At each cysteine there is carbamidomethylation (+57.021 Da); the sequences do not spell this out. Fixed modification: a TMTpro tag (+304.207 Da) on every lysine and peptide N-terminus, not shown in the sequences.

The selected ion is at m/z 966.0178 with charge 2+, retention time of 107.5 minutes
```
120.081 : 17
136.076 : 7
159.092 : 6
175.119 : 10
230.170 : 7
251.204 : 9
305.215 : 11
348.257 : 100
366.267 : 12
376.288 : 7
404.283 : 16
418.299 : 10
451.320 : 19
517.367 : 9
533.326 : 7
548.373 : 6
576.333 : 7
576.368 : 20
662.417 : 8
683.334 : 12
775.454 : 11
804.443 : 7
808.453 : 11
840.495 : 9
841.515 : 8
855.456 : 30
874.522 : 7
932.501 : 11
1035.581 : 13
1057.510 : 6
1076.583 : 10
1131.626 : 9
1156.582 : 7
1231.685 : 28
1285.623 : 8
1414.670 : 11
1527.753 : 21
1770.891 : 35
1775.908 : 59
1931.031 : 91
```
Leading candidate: VIEEVSDMFAFIAR
Match probability: 99%
Chemical formula: C82[13C]7H140N18[15N]2O25S | Monoisotopic mass: 1930.0195 Da | Precursor mass error: +0.8 ppm | Intensity explained: 39% | Backbone bonds with an ion: 7 of 13 | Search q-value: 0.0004 | Species: Rattus norvegicus | Precursor neutral mass: 1930.021 Da
What each peak is: 175.119: y1; 855.456: y7; 1057.510: y9; 1156.582: y10; 1285.623: y11; 1414.670: y12; 1527.753: y13; 404.283: b1; 517.367: b2; 775.454: b4; 874.522: b5; 1076.583: b7; 376.288: a1; 1931.031: p; 120.081: immonium F; 305.215: cleaved tag

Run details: Organism of origin: Rattus norvegicus. The sample: material: hippocampus; time: young adult (8 weeks old at start); tmt mix: ethanol gavage and water gavage rats; fraction: 9. Enzymatic digestion was performed using trypsin. The data come from Q Exactive HF.